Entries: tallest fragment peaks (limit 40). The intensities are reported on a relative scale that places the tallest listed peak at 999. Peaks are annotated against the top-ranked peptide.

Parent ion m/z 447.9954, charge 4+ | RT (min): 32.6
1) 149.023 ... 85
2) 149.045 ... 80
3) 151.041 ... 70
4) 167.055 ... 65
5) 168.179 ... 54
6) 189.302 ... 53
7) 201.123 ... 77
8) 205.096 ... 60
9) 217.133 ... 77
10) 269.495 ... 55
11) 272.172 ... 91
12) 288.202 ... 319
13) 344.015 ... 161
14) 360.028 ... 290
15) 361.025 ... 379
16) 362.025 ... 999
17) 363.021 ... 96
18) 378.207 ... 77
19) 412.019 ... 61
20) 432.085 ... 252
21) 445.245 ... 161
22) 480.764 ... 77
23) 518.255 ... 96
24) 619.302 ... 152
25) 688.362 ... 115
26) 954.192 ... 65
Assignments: 288.20 y2 +IR, 518.26 y4 +DD, 619.30 y5 +T, 480.76 b10^2
Proposed peptide: APGAHKLDIGPITDDIR, probability 90%
Chemical formula: C78H129N23O25
Explained intensity: 16%
Organism: Mycolicibacterium smegmatis
Residues the ladder does not order: A1-G10, P11-I12, I16-R17

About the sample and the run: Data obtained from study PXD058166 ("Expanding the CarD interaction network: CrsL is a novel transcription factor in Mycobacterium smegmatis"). Sample organism: Mycolicibacterium smegmatis. Sample conditions: material: cells; genotype: wild type (untagged); time: stationary phase (24 h); medium: Middlebrook 7H9 with 0.2% glycerol and 0.05% Tween 80; extract: anti-FLAG immunoprecipitation eluate. Protein cleavage by trypsin. MS2 spectra: HCD, acquired on Orbitrap Fusion Lumos.